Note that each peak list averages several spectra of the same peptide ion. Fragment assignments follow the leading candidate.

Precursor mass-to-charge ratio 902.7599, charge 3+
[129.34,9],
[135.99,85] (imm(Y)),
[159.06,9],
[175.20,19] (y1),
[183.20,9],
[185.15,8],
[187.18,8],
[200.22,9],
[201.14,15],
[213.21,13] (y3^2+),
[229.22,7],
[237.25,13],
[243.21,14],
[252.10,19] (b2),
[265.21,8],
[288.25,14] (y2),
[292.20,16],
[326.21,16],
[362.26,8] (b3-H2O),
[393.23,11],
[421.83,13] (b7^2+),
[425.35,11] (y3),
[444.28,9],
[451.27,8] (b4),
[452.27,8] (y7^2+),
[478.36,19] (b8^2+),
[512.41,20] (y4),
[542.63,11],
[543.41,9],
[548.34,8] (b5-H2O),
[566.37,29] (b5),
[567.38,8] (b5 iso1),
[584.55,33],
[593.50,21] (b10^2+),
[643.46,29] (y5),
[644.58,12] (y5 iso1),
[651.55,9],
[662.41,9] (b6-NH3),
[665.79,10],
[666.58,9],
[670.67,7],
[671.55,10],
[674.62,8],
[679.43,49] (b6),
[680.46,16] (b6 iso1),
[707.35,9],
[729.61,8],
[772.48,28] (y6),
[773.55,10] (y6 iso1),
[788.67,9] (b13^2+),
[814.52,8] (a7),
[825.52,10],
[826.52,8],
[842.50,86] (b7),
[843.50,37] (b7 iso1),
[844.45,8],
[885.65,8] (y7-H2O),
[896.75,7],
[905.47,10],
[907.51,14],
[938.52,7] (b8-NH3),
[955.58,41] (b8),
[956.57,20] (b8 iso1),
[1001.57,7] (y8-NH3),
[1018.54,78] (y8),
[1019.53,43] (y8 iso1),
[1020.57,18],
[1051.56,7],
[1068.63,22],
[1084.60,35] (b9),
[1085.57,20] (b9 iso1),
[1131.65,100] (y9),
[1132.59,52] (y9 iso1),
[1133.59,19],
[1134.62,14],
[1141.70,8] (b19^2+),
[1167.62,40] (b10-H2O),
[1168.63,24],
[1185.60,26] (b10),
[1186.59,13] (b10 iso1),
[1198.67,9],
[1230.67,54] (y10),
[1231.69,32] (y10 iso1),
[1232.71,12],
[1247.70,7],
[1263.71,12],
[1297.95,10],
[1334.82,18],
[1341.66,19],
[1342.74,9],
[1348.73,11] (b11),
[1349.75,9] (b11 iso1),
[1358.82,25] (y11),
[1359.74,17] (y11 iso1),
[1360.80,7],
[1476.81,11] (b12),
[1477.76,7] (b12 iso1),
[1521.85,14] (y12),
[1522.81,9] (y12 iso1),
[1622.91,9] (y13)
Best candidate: HNQADLYLETYQVLDMEMSHLR, probability 0.99
Modified residues: none
Monoisotopic mass: 2705.2578 Da
Backbone bonds with an ion: 19 of 21
Stretches of unproven order: H1-N2, Q3-A4

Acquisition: The sample comes from Zea mays. Fragmentation used: HCD. Fragment m/z values are accurate only to about 0.5.